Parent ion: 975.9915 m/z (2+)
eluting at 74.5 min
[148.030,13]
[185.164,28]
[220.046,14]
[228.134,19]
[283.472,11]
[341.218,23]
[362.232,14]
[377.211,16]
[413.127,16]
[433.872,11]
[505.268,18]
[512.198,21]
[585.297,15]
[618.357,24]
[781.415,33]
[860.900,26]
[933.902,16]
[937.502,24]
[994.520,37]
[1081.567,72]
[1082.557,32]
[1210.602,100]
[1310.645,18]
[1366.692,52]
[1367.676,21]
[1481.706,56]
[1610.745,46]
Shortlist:
- LVQEN(deam)GVESGGVYIQTTR 85%
Modifications: deamidation on N5
Theoretical neutral mass: 1949.9694 Da
Bond coverage: 11 of 17
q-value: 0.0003
Organism: Bacillus atrophaeus
Precursor neutral mass: 1949.968 Da
Marked peaks: a2 185.16; internal VQ 228.13; b3 341.22; y3 377.21; y4 505.27; b5 585.30; y5 618.36; y6 781.42; y16-H2O++ 860.90; y8 937.50; y9 994.52; y10 1081.57; y11 1210.60; y13 1366.69; y14 1481.71; y15 1610.75

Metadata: Source organism: Bacillus atrophaeus ATCC 9372. Recorded for this sample: strain: ATCC 9372; material: spores; extract: SDS-PAGE single band, trypsin digest. The proteins underwent trypsin digestion. Measurements were performed with Q Exactive HF as the instrument.